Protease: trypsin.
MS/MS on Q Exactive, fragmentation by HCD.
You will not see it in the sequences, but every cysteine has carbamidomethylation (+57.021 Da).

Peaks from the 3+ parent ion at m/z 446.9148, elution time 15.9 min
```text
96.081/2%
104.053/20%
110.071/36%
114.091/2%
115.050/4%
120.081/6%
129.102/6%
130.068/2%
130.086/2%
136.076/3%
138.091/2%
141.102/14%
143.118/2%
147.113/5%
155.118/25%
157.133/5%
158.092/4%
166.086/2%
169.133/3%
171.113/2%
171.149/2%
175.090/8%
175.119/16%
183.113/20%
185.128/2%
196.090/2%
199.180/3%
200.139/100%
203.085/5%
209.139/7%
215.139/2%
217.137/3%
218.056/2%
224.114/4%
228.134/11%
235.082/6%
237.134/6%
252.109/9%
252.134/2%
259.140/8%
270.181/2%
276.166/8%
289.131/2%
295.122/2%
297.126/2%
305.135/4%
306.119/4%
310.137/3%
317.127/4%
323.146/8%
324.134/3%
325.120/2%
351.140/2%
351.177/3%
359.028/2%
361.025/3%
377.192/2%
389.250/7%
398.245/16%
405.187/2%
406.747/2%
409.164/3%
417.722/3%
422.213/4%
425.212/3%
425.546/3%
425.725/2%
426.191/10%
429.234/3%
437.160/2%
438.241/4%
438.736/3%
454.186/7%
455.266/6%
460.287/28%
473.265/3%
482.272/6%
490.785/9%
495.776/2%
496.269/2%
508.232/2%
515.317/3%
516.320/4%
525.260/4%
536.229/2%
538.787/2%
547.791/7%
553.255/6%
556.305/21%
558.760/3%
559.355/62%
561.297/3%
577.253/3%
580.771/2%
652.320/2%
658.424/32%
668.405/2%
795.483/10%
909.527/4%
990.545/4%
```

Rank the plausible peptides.
NIMANHVVAITR 99%

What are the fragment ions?
y1 = 175.119; y2 = 276.166; y3 = 389.250; y4 = 460.287; y5 = 559.355; y6 = 658.424; y7 = 795.483; y7^2+ = 398.245; y8 = 909.527; y8^2+ = 455.266; y9^2+ = 490.785; y10^2+ = 556.305; b2 = 228.134; y1-17 = 158.092; y2-17 = 259.140; y9-17^2+ = 482.272; y10-17^2+ = 547.791; a2 = 200.139; int(VA-28) = 143.118; int(AI-28) = 157.133; int(VA) = 171.113; int(MA-28) = 175.090; int(AI) = 185.128; int(MA) = 203.085; int(HV-28) = 209.139; int(IT) = 215.139; int(NH-28) = 224.114; int(HV) = 237.134; int(NH) = 252.109; int(VVA) = 270.181; int(MAN) = 317.127; int(ANH) = 323.146; int(NHV) = 351.177; int(ANHV) = 422.213; int(MANH) = 454.186; immonium M = 104.053; immonium H = 110.071

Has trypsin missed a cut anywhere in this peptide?
No missed cleavages.

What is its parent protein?
Methyl-coenzyme M reductase II subunit beta (mrtB, P21111, Methanothermobacter thermautotrophicus), residues 194 to 205.

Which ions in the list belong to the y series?
y1, y2, y3, y4, y5, y6, y7, y8, y9 and y10.

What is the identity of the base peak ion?
At m/z 200.139: a2, corresponding to the first 2 residues (NI), charge 1+, minus CO.